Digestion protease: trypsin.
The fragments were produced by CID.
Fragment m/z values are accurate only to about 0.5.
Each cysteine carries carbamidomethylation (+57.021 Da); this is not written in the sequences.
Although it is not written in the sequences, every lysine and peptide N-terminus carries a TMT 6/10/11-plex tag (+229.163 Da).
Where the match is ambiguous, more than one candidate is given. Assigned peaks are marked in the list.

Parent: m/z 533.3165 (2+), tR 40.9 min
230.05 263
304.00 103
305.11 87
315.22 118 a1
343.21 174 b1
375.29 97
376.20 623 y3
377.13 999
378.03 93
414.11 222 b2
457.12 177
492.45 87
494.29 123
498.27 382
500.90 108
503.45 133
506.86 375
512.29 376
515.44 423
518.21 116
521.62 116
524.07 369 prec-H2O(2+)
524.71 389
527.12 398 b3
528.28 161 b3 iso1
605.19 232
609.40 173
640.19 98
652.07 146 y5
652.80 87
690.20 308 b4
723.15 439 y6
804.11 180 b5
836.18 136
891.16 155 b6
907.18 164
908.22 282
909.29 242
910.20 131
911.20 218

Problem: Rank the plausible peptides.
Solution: LALYNSR
Est. probability: 98%

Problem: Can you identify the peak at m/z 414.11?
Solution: The peak at m/z 414.11 comes from b2, that is, the first 2 residues (LA), charge 1+.

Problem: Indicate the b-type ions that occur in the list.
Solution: b1, b2, b3, b4, b5 and b6.

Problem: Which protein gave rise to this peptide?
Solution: Speckle targeted PIP5K1A-regulated poly(A) polymerase (Tut1, Q8R3F9), residues 391 to 397.